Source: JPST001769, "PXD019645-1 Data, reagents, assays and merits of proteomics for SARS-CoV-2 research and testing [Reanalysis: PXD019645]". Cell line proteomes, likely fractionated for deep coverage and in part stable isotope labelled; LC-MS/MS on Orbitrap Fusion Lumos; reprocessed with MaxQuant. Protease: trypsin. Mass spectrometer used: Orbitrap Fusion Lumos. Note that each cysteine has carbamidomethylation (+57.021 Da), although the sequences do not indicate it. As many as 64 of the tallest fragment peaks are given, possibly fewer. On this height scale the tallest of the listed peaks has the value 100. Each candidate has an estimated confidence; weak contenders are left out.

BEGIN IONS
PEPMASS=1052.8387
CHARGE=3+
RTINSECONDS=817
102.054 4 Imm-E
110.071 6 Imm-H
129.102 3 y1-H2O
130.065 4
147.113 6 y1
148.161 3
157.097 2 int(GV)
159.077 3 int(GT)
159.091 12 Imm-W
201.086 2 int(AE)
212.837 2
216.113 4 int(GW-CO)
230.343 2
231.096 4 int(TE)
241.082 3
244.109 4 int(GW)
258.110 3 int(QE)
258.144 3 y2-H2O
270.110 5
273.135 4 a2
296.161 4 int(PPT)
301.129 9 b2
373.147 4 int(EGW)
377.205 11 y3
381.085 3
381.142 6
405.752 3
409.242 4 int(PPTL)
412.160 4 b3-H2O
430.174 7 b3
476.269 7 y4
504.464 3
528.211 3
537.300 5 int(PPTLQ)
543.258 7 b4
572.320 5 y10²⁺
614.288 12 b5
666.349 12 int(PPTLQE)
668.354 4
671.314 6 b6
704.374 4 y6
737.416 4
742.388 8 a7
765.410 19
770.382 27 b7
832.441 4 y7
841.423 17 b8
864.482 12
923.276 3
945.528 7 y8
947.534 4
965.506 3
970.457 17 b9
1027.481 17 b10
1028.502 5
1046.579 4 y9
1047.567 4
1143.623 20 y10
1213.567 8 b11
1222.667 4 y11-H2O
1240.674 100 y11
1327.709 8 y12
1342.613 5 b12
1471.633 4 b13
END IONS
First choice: HYELAGVAEGWEEGTEASPPTLQEVVTEK
Confidence: near certain
Other candidates: none close
Molecular formula: C139H210N34O50
Theoretical neutral mass: 3155.4935 Da
Precursor mass error: +0.2 ppm
Explained intensity: 81%
Cleavages seen: 22 of 28
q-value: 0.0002
Measured neutral mass: 3155.494 Da
Residues whose order the peaks leave open: H1-Y2, G14-A17, E24-V25, T27-E28